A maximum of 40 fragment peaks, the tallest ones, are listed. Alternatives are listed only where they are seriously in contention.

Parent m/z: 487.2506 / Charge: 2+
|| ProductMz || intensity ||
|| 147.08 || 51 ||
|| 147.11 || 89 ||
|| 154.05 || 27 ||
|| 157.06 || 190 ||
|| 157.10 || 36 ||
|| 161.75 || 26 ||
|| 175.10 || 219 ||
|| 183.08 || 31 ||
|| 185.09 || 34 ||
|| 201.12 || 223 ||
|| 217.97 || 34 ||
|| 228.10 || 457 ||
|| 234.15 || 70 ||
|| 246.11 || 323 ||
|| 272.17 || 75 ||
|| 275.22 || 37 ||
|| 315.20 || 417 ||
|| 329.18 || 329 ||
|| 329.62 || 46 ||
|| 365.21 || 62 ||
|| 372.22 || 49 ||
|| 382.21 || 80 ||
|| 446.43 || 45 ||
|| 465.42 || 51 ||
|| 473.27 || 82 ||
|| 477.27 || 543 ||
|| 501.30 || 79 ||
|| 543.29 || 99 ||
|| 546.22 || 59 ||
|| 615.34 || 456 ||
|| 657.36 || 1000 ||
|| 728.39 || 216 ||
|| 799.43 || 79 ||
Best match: SSAAPSSAPAK
Estimated confidence: secure
Modified residues: none; Mass error: -1.0 ppm; Share of listed intensity explained: 63%; Cleavages seen: 6 of 10; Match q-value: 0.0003; Observed mass: 972.487 Da
Peak annotations:
ion	m/z
a2	147.08
y1	147.11
b2-H2O	157.06
int PS-CO	157.10
int PS	185.09
y2-NH3	201.12
b3-H2O	228.10
b3	246.11
y3	315.20
y7++	329.18
y5	473.27
y7	657.36
y8	728.39
y9	799.43

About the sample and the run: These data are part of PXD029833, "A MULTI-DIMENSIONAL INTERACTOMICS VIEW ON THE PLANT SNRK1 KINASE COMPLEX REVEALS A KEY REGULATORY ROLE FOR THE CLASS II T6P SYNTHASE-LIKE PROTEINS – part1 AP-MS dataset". Sample origin: Arabidopsis thaliana. GSrhino tag affinity purification on IgG magnetic beads from total protein extracts (some with DSP cross-linking or digitonin, or TAP), on-bead or in-solution Trypsin/Lys-C digestion, label-free LC-MS/MS on LTQ Orbitrap Velos or Q Exactive. Protein digestion was performed with trypsin.